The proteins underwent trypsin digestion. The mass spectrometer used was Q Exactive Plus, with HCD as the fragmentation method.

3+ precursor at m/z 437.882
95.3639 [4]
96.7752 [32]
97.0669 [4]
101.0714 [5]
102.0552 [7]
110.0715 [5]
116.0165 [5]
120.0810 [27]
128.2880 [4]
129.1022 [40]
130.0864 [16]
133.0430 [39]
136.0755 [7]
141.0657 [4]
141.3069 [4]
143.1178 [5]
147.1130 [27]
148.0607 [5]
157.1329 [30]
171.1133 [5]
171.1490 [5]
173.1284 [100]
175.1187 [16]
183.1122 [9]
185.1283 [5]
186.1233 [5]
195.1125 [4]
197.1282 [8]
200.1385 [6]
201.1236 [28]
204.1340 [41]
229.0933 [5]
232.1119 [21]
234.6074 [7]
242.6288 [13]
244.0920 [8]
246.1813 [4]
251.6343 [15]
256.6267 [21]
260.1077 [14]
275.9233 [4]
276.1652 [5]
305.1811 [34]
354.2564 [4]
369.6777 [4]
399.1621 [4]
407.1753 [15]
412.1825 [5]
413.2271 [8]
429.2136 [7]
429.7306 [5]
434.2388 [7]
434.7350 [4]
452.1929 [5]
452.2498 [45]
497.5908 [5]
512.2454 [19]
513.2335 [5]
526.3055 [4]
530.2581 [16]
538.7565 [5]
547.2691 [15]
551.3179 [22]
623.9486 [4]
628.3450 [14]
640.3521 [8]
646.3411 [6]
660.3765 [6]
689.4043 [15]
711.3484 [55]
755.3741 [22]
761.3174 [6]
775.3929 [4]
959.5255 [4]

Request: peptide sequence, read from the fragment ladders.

The neutral mass calculated from the precursor m/z 437.882 and charge 3+ is 1310.624 Da.

The y ions, taken from the C-terminus, build up from water plus a proton (19.018):
y1 147.1130: +128.0952 = K
y2 204.1340: +57.0210 = G
y3 305.1811: +101.0471 = T
y4 452.2498: +147.0687 = F
y5 551.3179: +99.0681 = V
y6 711.3484: +160.0305 = C(+57.02)
From: last y ion; to: whole peptide (MH+); difference: 600.28 = a gap, not read here

b series, read from the N-terminus, beginning at a proton (1.007):
b2 201.1236: +200.1163 = a gap, perhaps L/I + S, or T + V
b4 429.2136: +228.0900 = a gap, perhaps M + P, or N + N
b5 530.2581: +101.0445 = T
b7 761.3174: +231.0593 = a gap, perhaps A + C(+57.02)

Across the two ladders, b 530.2581 to the complement of y 711.3484: 71.03 = A

That gives [200.1163][228.0900]TAC[Carbamidomethyl]VFTGK; these steps do not settle the rest.

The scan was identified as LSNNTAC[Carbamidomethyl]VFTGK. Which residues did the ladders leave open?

LS weighs 200.116, for the gap of 200.1163.
NN weighs 228.086, for the gap of 228.0900.
Peptide mass: 1310.629 Da (calculated).

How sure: secure
Annotation: 120.0810 = imm(F) | 129.1022 = y1-H2O | 130.0864 = y1-NH3 | 133.0430 = imm(C(cam)) | 147.1130 = y1 | 173.1284 = a2 | 183.1122 = b2-H2O | 186.1233 = y2-H2O | 201.1236 = b2 | 204.1340 = y2 | 229.0933 = internal-NN | 232.1119 = internal-C[Carbamidomethyl]V-CO | 260.1077 = internal-C[Carbamidomethyl]V | 276.1652 = y5 2+ | 305.1811 = y3 | 407.1753 = internal-C[Carbamidomethyl]VF | 412.1825 = b4-NH3 | 429.2136 = b4 | 434.2388 = y4-H2O | 452.2498 = y4 | 512.2454 = b5-H2O | 513.2335 = b5-NH3 | 530.2581 = b5 | 551.3179 = y5 | 711.3484 = y6 | 761.3174 = b7
Looks chimeric with: SIENLDNLHTR, 3+, precursor 437.89. Ions: 175.1187 = y1 | 413.2271 = y3 | 526.3055 = y4 | 640.3521 = y5 | 755.3741 = y6